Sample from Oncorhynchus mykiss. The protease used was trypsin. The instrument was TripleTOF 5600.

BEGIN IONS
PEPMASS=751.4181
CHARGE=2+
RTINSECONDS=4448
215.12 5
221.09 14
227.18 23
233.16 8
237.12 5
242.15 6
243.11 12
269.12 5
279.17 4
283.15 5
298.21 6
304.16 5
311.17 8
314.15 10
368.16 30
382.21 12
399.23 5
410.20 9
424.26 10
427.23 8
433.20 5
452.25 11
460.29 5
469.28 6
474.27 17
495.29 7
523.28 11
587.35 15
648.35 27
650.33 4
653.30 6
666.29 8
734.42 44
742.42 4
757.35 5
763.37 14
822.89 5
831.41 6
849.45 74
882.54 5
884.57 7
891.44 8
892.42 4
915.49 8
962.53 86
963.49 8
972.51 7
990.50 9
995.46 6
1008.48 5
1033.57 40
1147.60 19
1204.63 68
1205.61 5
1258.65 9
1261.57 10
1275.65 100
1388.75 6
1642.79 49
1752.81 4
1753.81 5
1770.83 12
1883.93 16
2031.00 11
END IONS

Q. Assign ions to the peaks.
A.
304.16 y2
474.27 y4
587.35 y5
734.42 y6
849.45 y7
962.53 y8
1033.57 y9
1147.60 y10
1204.63 y11
1275.65 y12
1388.75 y13
227.18 b2
298.21 b3
469.28 b5
915.49 b9
399.23 y3-H2O
1258.65 y12-NH3
452.25 b5-NH3
742.42 prec-H2O++
243.11 int AGN
314.15 int AGNA

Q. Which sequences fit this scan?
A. LLAGNALDFLGIER
Reliability: very high